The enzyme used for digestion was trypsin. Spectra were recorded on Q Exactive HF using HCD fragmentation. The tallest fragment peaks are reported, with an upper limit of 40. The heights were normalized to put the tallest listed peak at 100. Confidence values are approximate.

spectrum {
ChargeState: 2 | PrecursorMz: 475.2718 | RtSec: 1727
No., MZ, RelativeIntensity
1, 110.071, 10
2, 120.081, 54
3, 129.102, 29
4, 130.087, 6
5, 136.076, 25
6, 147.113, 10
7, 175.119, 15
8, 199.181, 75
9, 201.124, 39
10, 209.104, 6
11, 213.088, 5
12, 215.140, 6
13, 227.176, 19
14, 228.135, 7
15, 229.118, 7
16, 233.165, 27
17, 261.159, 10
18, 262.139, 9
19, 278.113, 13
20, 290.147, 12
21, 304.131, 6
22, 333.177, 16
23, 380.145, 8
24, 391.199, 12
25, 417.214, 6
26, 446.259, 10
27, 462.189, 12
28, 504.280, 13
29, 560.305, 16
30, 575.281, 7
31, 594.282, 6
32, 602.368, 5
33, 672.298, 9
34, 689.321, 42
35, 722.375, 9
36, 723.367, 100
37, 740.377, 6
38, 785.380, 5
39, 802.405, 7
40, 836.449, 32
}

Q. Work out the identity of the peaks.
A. y(1)-H2O at 129.102, y(1)-NH3 at 130.087, imm. Y at 136.076, y(1) at 147.113, a(2) at 199.181, b(2) at 227.176, int(NL) at 228.135, y(2) at 262.139, int(YN) at 278.113, y(3) at 333.177, int(LYN) at 391.199, y(4) at 446.259, b(4) at 504.280, y(5) at 560.305, y(6) at 723.367, y(7) at 836.449

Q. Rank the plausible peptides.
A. LLYNLADK (0.99)